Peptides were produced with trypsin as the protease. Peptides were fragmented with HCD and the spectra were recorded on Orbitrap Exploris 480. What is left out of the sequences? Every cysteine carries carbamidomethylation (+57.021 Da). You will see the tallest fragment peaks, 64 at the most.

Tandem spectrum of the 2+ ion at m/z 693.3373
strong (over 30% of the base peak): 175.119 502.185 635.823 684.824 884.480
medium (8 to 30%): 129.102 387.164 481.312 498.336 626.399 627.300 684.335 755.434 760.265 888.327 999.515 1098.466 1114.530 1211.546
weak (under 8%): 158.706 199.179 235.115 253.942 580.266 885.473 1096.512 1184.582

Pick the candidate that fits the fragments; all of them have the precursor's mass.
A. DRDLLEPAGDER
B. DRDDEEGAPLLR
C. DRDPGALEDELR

Candidate B.

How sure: 99%
Annotation: 175.119 (y1), 387.164 (b3), 481.312 (y4-NH3), 498.336 (y4), 502.185 (b4), 626.399 (y6), 627.300 (y11-NH3^2+), 635.823 (y11^2+), 684.335 (precursor-H2O^2+), 684.824 (precursor-NH3^2+), 755.434 (y7), 760.265 (b6), 884.480 (y8), 888.327 (b8), 999.515 (y9), 1096.512 (y10-H2O), 1098.466 (b10), 1114.530 (y10), 1211.546 (b11)